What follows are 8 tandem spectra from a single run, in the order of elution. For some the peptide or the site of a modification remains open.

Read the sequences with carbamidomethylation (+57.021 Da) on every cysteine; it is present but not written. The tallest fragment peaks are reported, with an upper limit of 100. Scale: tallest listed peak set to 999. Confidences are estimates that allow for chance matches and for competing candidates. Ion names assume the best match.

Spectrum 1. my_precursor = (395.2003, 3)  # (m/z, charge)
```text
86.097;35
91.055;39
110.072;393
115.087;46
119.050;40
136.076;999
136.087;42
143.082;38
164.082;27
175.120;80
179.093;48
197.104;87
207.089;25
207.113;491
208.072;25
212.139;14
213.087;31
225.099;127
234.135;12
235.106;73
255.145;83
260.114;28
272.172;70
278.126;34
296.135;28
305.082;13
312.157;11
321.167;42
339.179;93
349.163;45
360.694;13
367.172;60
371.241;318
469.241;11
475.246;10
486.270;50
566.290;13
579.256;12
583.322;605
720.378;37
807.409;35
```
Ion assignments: y1 +R at 175.120; y2 +P at 272.172; y3 +V at 371.241; y4 +D at 486.270; y5 +P at 583.322; y6 +H at 720.378; y6^2 at 360.694; y7 +S at 807.409; y9^2 +AA at 475.246; b2 +AY at 235.106; y2-NH3 at 255.145; y4-NH3 at 469.241; y5-NH3 at 566.290; a2 at 207.113; internal AA-CO at 115.087; internal AA at 143.082; internal SH-CO at 197.104; internal SH-H2O at 207.089; internal PD at 213.087; internal SH at 225.099; internal ASH-H2O at 278.126; internal ASH at 296.135; internal PDV at 312.157; internal AASH at 367.172; immonium H at 110.072; immonium Y at 136.076
Ranking: {"AYAASHPDVPR": "high"}
Monoisotopic mass: 1182.5782 Da
Error: +0.8 ppm
Backbone bonds with an ion: 8 of 10
Protein: Amidohydrolase 3 domain-containing protein (SMACR_01410, A0A8S8ZXU6)

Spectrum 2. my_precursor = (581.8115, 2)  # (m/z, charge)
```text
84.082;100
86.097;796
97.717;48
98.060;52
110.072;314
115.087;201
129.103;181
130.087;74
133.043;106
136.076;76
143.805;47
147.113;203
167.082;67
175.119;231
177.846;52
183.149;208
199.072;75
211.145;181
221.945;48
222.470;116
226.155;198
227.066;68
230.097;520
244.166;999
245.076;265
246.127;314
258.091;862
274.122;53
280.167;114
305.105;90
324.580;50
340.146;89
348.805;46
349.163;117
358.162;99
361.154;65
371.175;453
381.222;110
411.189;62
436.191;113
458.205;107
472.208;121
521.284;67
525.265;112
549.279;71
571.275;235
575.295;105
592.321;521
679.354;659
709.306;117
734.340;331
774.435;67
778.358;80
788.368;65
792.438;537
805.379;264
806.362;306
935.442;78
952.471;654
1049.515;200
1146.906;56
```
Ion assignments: y1 +K at 147.113; y2 +P at 244.166; y3 +H at 381.222; y5 +PN at 592.321; y6 +S at 679.354; y7 +L at 792.438; y8 +C at 952.471; y9 +P at 1049.515; y9^2 at 525.265; b2 +IP at 211.145; b3 +C at 371.175; y1-H2O at 129.103; y1-NH3 at 130.087; y2-H2O at 226.155; y5-NH3 at 575.295; y8-NH3 at 935.442; a2 at 183.149; internal PC-CO at 230.097; internal CL-CO at 246.127; internal PC at 258.091; internal CL at 274.122; internal PNH at 349.163; internal CLS at 361.154; internal PCLS at 458.205; immonium K-NH3 at 84.082; immonium L/I at 86.097; immonium H at 110.072; immonium C(cam) at 133.043
Ranking: {"IPCLSPNHPK": "high"}
Monoisotopic mass: 1161.5965 Da
Error: +10.3 ppm
Backbone bonds with an ion: 8 of 9
Protein: Phosphoenolpyruvate carboxykinase (ATP) (SMACR_00695, A0A8S8ZZC0)
Probably co-isolated: EDIAYVCHR (2+, m/z 581.76): y1 at 175.119; b2 at 245.076; b3 at 358.162; y3 at 472.208; y4 at 571.275; y5 at 734.340; y6 at 805.379

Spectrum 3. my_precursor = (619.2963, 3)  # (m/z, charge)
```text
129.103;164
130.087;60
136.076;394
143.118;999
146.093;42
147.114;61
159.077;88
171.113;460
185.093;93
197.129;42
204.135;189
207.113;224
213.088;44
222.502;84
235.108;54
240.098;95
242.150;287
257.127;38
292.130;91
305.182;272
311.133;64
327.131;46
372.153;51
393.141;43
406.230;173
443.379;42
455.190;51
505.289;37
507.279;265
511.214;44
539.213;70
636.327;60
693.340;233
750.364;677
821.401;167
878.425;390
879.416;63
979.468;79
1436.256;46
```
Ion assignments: y1 +K at 147.114; y2 +G at 204.135; y3 +T at 305.182; y4 +T at 406.230; y5 +T at 507.279; y6 +E at 636.327; y7 +G at 693.340; y8 +G at 750.364; y9 +A at 821.401; y10 +G at 878.425; y11 +T at 979.468; b2 +GI at 171.113; b3 +A at 242.150; y1-H2O at 129.103; y1-NH3 at 130.087; a2 at 143.118; internal TG at 159.077; internal AY-CO at 207.113; internal AY at 235.108; internal QQ at 257.127; internal YQ at 292.130; internal QQD at 372.153; immonium Y at 136.076
Ranking: {"GIAYQQDTTGAGGETTTGK": "high"}
Monoisotopic mass: 1854.8595 Da
Error: +4.0 ppm
Backbone bonds with an ion: 13 of 18
Protein: 1,3-beta-glucanosyltransferase (SMACR_05105, A0A8S8ZMX4)

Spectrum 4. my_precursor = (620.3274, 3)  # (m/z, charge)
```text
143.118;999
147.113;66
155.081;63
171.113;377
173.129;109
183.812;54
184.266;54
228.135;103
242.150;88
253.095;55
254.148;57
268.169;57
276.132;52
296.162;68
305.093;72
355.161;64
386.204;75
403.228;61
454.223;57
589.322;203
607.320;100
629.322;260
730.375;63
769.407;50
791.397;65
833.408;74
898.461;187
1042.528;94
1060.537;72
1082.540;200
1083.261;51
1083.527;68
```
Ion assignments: y1 +K at 147.113; y3 +QQ at 403.228; y5 +PE at 629.322; y6 +T at 730.375; y8 +PA at 898.461; y10 +PS at 1082.540; b2 +AV at 171.113; b3 +G at 228.135; y3-NH3 at 386.204; a2 at 143.118; internal GLA at 242.150; internal DH at 253.095; internal PEQ at 355.161
Ranking: {"AVGLAIDHPSPATPEQQK": "fairly high"}
Monoisotopic mass: 1857.9585 Da
Error: +1.0 ppm
Backbone bonds with an ion: 8 of 17
Protein: Acyltransferase MbtK/IucB-like conserved domain-containing protein (SMACR_07440, A0A8S8ZIL9)

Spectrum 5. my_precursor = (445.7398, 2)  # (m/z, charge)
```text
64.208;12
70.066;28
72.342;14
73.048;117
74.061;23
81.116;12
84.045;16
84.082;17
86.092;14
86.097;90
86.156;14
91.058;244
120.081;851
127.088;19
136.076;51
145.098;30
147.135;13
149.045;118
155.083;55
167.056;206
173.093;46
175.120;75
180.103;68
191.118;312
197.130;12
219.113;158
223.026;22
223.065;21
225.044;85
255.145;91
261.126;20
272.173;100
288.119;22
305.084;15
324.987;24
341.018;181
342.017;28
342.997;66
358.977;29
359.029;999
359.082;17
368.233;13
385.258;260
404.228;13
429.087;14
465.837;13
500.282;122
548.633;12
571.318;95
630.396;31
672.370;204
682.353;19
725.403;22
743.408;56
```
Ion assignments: y1 +R at 175.120; y2 +P at 272.173; y3 +L at 385.258; y4 +D at 500.282; y5 +A at 571.318; y6 +T at 672.370; y7 +A at 743.408; b2 +FA at 219.113; y2-NH3 at 255.145; y3-NH3 at 368.233; y7-H2O at 725.403; a2 at 191.118; internal AT-CO at 145.098; internal AT-H2O at 155.083; internal AT at 173.093; internal TAD at 288.119; immonium P at 70.066; immonium T at 74.061; immonium L/I at 86.097; immonium F at 120.081
Ranking: {"FATADLPR": "high"}
Monoisotopic mass: 889.4658 Da
Error: -0.8 ppm
Backbone bonds with an ion: 7 of 7
Protein: Glutamate decarboxylase (SMACR_12755, A0A8S8ZNC3)

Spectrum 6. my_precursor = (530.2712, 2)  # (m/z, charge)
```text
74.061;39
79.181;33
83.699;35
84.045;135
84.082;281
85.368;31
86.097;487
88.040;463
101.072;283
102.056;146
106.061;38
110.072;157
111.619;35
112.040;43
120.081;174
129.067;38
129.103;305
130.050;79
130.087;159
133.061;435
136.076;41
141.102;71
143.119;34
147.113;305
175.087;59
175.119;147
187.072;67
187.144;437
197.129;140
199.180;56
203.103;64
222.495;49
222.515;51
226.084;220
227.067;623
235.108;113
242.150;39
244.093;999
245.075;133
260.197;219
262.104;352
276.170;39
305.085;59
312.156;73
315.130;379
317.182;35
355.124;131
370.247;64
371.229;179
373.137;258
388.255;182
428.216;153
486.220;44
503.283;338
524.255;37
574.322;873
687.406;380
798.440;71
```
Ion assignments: y1 +K at 147.113; y2 +L at 260.197; y3 +Q at 388.255; y4 +D at 503.283; y5 +A at 574.322; y6 +L at 687.406; b1 +[Acetyl]-S at 130.050; b2 +D at 245.075; b3 +Q at 373.137; b4 +L at 486.220; y1-H2O at 129.103; y1-NH3 at 130.087; y3-H2O at 370.247; y3-NH3 at 371.229; y7-NH3 at 798.440; b2-H2O at 227.067; b3-H2O at 355.124; a1 at 102.056; internal AD at 187.072; internal QL at 242.150; internal DQ at 244.093; internal ADQ at 315.130; internal DQLA at 428.216; immonium Q-NH3 at 84.045; immonium K-NH3 at 84.082; immonium L/I at 86.097; immonium D at 88.040; immonium Q at 101.072
Ranking: {"[Acetyl]-SDQLADQLK": "high"}
Monoisotopic mass: 1058.5244 Da
Error: +3.2 ppm
Backbone bonds with an ion: 8 of 8
Protein: ATP-dependent RNA helicase DHH1 (SMACR_06365, A0A8S8ZH69)

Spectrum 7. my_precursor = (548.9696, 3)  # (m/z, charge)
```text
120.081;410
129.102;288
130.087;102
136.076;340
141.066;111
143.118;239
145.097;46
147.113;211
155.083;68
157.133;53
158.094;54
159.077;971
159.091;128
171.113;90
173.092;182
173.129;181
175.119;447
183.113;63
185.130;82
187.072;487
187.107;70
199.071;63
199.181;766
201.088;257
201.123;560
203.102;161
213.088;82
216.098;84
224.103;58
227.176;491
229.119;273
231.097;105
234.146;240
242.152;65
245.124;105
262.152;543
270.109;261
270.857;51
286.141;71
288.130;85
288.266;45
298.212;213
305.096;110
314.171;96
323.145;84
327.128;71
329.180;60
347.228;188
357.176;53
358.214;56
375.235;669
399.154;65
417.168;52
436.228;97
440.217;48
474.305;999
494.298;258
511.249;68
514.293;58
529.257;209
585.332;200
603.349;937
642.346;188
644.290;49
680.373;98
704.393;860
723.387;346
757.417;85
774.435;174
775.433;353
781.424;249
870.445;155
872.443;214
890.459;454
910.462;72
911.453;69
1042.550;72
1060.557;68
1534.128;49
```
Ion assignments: y1 +R at 175.119; y2 +S at 262.152; y3 +L at 375.235; y4 +V at 474.305; y5 +E at 603.349; y6 +T at 704.393; y7 +A at 775.433; y8 +D at 890.459; y10 +GL at 1060.557; b2 +IL at 227.176; b3 +A at 298.212; b5 +ES at 514.293; b6 +A at 585.332; b7 +G at 642.346; b9 +LD at 870.445; b11 +AT at 1042.550; y1-NH3 at 158.094; y2-NH3 at 245.124; y3-NH3 at 358.214; y7-H2O at 757.417; y8-H2O at 872.443; a2 at 199.181; internal SA-H2O at 141.066; internal GL-CO at 143.118; internal AT-CO at 145.097; internal AT-H2O at 155.083; internal LA-CO at 157.133; internal SA at 159.077; internal GL at 171.113; internal AT at 173.092; internal LS-CO at 173.129; internal LS-H2O at 183.113; internal LA at 185.130; internal DA at 187.072; internal AE at 201.088; internal LS at 201.123; internal TE-CO at 203.102; internal TE-H2O at 213.088; internal SAG at 216.098; internal LD at 229.119; internal TE at 231.097; internal AGL at 242.152; internal GLD at 286.141; internal LAE at 314.171; internal SAGL at 329.180; internal AGLD at 357.176
Ranking: {"ILAESAGLDATEVLSR": "high"}
Monoisotopic mass: 1643.8730 Da
Error: +8.5 ppm
Backbone bonds with an ion: 13 of 15
Protein: T-complex protein 1 subunit theta (SMACR_01988, A0A8S8ZQT0)

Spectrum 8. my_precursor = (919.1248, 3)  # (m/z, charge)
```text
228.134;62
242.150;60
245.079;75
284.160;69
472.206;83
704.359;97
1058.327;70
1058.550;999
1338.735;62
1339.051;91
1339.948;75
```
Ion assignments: y6 at 704.359; y10 at 1058.550; b2 +ED at 245.079; b4 +VQ at 472.206; internal VQ at 228.134; internal QI at 242.150
Ranking: {"EDVQIGQQDLLNMNVPGSITEEGIR": "low"}

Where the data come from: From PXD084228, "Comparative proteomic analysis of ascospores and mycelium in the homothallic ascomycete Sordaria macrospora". The sample is from Sordaria macrospora. Sample details: genotype: wild type; medium: SWG medium. Enzyme used for proteolysis: trypsin. MS/MS on Q Exactive HF, fragmentation by HCD.